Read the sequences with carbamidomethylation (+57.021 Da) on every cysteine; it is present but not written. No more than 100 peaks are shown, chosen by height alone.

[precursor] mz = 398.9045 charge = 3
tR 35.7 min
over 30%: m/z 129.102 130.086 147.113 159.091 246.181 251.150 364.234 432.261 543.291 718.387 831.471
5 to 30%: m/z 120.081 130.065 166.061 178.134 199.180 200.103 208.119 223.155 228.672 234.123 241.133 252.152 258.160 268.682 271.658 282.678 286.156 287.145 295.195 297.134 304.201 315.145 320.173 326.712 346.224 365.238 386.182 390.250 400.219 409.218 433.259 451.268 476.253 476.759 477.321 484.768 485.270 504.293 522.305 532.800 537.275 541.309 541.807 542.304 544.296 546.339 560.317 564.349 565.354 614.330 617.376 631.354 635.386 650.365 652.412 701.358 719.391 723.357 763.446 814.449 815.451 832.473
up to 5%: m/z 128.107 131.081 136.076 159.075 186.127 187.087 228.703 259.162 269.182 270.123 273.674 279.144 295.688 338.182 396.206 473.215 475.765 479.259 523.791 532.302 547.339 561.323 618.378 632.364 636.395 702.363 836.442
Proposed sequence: LLHLSAQWVK
Confidence: 99%
Competing matches: none close
Modified residues: none
Share of listed intensity explained: 79%
Cleavages seen: 9 of 9
Measured neutral mass: 1193.692 Da
What each peak is: [(147.11, "y1"), (246.18, "y2"), (432.26, "y3"), (560.32, "y4"), (631.35, "y5"), (718.39, "y6"), (831.47, "y7"), (484.77, "y8 2+"), (541.31, "y9 2+"), (364.23, "b3"), (477.32, "b4"), (564.35, "b5"), (282.68, "b5 2+"), (635.39, "b6"), (763.45, "b7"), (129.10, "y1-H2O"), (130.09, "y1-NH3"), (208.12, "y3-NH3 2+"), (542.30, "y4-H2O"), (543.29, "y4-NH3"), (614.33, "y5-NH3"), (701.36, "y6-NH3"), (814.45, "y7-NH3"), (475.77, "y8-H2O 2+"), (476.25, "y8-NH3 2+"), (532.30, "y9-H2O 2+"), (532.80, "y9-NH3 2+"), (346.22, "b3-H2O"), (546.34, "b5-H2O"), (273.67, "b5-H2O 2+"), (617.38, "b6-H2O"), (199.18, "a2"), (131.08, "int. SA-CO"), (159.08, "int. SA"), (200.10, "int. AQ"), (223.16, "int. LH-CO"), (251.15, "int. LH"), (258.16, "int. WV-CO"), (286.16, "int. WV"), (315.15, "int. QW"), (320.17, "int. HLS-H2O"), (338.18, "int. HLS"), (386.18, "int. AQW"), (400.22, "int. LSAQ"), (409.22, "int. HLSA"), (451.27, "int. LHLS"), (473.22, "int. SAQW"), (159.09, "W immonium"), (252.15, "int. LH 13C"), (259.16, "int. WV-CO 13C"), (365.24, "b3 13C"), (476.76, "y8-NH3 2+ 13C"), (485.27, "y8 2+ 13C"), (541.81, "y9 2+ 13C"), (544.30, "y4-NH3 13C"), (547.34, "b5-H2O 13C"), (561.32, "y4 13C"), (565.35, "b5 13C"), (618.38, "b6-H2O 13C"), (636.40, "b6 13C"), (702.36, "y6-NH3 13C"), (719.39, "y6 13C"), (815.45, "y7-NH3 13C"), (832.47, "y7 13C")]

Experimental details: Cleaved with trypsin. Instrument and fragmentation method: Q Exactive HF, HCD.